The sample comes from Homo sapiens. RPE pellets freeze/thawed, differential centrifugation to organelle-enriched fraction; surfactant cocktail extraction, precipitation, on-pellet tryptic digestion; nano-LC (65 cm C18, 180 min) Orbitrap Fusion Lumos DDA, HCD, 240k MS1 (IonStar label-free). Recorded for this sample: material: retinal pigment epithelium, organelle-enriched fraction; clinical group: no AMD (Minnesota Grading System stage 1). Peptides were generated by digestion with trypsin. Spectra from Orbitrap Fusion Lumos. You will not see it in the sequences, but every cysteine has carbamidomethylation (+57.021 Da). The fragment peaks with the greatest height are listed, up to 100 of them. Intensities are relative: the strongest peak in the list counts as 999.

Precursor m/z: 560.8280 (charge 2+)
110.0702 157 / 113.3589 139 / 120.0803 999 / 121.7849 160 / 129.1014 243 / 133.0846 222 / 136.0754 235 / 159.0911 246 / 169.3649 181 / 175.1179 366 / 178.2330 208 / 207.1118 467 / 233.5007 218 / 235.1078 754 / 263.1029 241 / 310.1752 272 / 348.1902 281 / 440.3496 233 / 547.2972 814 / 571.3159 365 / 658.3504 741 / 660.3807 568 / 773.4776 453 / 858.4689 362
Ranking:
  SFLILPFQR - 0.50
  SFLLLPFQR - 0.50
Precursor neutral mass: 1119.641 Da
Labelled peaks under the best match: 175.1179 [y1], 547.2972 [y4], 660.3807 [y5], 235.1078 [b2], 348.1902 [b3], 207.1118 [a2], 120.0803 [immonium F]